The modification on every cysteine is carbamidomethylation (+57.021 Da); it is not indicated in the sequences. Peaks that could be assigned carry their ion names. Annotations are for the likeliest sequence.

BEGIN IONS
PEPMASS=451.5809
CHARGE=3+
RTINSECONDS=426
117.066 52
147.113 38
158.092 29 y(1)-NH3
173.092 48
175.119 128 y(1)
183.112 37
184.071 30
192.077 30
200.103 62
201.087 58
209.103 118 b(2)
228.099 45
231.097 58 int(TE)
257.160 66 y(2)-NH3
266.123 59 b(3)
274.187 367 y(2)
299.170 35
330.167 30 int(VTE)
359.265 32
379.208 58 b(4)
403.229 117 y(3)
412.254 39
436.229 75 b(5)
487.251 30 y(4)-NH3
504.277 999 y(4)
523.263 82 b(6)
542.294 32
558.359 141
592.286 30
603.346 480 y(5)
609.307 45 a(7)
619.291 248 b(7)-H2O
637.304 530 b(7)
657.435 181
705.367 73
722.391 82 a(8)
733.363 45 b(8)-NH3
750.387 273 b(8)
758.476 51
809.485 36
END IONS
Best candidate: AHGLGSNLVTEVR
Probability: 99%
Mods: none
Monoisotopic mass: 1351.7208 Da
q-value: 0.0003

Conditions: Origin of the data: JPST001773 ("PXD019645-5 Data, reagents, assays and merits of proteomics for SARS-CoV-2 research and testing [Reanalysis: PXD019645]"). The protease used was trypsin. The experiment used Orbitrap Fusion Lumos as its mass spectrometer.